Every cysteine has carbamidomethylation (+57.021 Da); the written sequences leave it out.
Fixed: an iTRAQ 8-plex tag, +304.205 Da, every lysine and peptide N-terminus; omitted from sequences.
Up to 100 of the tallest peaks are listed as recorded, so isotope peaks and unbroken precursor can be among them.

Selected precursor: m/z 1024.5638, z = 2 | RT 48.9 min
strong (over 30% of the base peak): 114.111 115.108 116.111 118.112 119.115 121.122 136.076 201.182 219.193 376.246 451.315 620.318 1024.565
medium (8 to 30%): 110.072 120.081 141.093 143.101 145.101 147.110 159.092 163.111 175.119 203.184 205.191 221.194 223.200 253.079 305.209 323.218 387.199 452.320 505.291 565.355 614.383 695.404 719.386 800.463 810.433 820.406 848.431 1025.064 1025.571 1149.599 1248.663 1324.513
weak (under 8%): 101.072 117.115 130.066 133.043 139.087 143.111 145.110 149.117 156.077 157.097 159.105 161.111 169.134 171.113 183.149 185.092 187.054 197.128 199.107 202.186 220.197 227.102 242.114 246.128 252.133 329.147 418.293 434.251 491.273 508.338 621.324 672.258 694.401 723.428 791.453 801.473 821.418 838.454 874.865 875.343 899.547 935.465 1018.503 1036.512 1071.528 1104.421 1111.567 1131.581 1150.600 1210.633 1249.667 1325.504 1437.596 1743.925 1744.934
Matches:
* AEN[+0.9840]VESTLVWYK (confidence 99%)
Precursor error: +2.1 ppm
Explained intensity: 57%
Precursor neutral mass: 2047.113 Da
Residues whose order the peaks leave open: none
Assignments: tag reporter (114.111) | tag reporter (115.108) | tag reporter (116.111) | tag reporter (117.115) | tag reporter (118.112) | tag reporter (119.115) | tag reporter (121.122) | imm Y (136.076) | imm W (159.092) | b1 (376.246) | y1 (451.315) | y1 M+1 (452.320) | b2 (505.291) | y2 (614.383) | b3 (620.318) | b3 M+1 (621.324) | b4 (719.386) | y3 (800.463) | y3 M+1 (801.473) | b5 (848.431) | b6 (935.465) | b7-H2O (1018.503) | parent++ (1024.565) | parent++ M+1 (1025.064) | parent++ M+2 (1025.571) | b7 (1036.512) | b8-H2O (1131.581) | b8 (1149.599) | b8 M+1 (1150.600) | b9 (1248.663) | b9 M+1 (1249.667)

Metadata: This one is from Penaeus vannamei. Protein digestion was performed with trypsin. Instrument | Q Exactive HF.